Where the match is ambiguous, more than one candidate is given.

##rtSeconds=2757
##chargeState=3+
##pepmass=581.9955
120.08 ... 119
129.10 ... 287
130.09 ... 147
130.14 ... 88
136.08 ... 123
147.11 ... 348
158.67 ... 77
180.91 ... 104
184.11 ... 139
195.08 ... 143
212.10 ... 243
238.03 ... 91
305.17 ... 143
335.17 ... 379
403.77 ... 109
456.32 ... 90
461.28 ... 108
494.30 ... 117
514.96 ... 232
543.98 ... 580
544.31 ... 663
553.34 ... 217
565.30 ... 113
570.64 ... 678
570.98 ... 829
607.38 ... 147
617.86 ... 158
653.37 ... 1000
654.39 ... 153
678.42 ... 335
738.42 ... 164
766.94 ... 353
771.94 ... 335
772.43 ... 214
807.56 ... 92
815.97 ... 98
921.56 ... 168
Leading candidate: NPGGIAEALDKAIAYIK [secure, 99%]
Molecular formula: C79H130N20O24
Backbone bonds with an ion: 12 of 16
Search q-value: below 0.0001
Source protein: Alanine--tRNA ligase (alaS, F0RBR1)
Position in protein: 855-871
Precursor neutral mass: 1742.965 Da
Ions assigned: 147.11 -> y1 | 494.30 -> y4 | 607.38 -> y5 | 678.42 -> y6 | 403.77 -> y7 2+ | 921.56 -> y8 | 461.28 -> y8 2+ | 553.34 -> y10 2+ | 617.86 -> y11 2+ | 653.37 -> y12 2+ | 738.42 -> y14 2+ | 766.94 -> y15 2+ | 543.98 -> y16 3+ | 212.10 -> b2 | 129.10 -> y1-H2O | 130.09 -> y1-NH3 | 195.08 -> b2-NH3 | 184.11 -> a2 | 136.08 -> immonium Y | 544.31 -> y16 3+ isotope

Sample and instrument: The study covers Cellulophaga lytica and Pseudosulfitobacter pseudonitzschiae. Protease for the digest: trypsin. The measurements used Orbitrap Exploris 480 as the mass spectrometer and HCD for fragmentation.